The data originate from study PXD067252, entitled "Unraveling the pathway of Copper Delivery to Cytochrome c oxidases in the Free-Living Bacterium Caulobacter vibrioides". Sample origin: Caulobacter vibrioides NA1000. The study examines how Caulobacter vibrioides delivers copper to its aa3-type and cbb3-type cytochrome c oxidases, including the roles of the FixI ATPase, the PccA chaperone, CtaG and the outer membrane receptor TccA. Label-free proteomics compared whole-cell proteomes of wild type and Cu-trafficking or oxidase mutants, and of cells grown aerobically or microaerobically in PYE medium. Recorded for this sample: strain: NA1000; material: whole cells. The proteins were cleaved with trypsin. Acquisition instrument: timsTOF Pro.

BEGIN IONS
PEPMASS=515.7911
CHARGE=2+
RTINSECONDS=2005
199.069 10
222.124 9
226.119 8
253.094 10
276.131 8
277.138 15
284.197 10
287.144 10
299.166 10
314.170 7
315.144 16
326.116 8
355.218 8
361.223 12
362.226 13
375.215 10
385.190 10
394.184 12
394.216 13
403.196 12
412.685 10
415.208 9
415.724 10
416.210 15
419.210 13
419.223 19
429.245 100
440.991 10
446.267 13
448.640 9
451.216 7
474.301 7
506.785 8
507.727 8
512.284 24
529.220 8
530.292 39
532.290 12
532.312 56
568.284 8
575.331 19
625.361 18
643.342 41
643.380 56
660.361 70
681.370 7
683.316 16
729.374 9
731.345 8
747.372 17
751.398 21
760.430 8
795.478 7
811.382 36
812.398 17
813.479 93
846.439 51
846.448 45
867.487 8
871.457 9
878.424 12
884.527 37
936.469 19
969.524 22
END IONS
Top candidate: AIWQITGNK (almost certain)
Formula: C47H75N13O13
Calculated monoisotopic mass: 1029.5607 Da
Mass error: +6.7 ppm
Bonds covered: 4 of 8
Protein: Alcohol dehydrogenase (CCNA_03181, A0A0H3CCH1)
Location: 287-295
Organism: Caulobacter vibrioides
Neutral mass: 1029.568 Da
Order not shown by the fragments: A1-I2, T6-K9
Fragment assignments: 419.223 y4, 532.312 y5, 660.361 y6, 846.448 y7, 643.342 y6-NH3, 415.208 y7-NH3++, 506.785 p-H2O++
Probably co-isolated: FAGLLTPQGK (2+), giving 429.245 y4, 530.292 y5, 643.380 y6, 813.479 y8